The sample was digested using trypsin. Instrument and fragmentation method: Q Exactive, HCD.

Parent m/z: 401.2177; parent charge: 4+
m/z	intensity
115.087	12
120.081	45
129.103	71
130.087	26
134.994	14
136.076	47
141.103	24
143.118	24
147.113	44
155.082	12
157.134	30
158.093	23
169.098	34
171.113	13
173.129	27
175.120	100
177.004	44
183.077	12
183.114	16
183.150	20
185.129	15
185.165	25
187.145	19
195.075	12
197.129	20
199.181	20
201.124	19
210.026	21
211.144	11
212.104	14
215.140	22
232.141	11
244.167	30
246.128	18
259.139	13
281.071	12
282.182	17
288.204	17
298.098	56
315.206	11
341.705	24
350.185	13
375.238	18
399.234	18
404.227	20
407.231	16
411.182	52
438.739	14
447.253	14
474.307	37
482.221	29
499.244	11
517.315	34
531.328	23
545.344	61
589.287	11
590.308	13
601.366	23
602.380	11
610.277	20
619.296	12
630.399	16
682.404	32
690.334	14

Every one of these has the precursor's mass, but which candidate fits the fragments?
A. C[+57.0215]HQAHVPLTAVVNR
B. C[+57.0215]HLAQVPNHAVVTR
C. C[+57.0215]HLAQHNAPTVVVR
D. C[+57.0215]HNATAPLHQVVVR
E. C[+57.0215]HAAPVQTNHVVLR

Candidate B: C[+57.0215]HLAQVPNHAVVTR. Matches (b and y ions) = 2 for A, 11 for B, 5 for C, 2 for D and 3 for E.

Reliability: 0.99
Identified fragments:
175.120: y1
375.238: y3
474.307: y4
545.344: y5
682.404: y6
341.705: y6^2+
447.253: y8^2+
298.098: b2
411.182: b3
482.221: b4
610.277: b5
158.093: y1-NH3
259.139: y2-NH3
438.739: y8-NH3^2+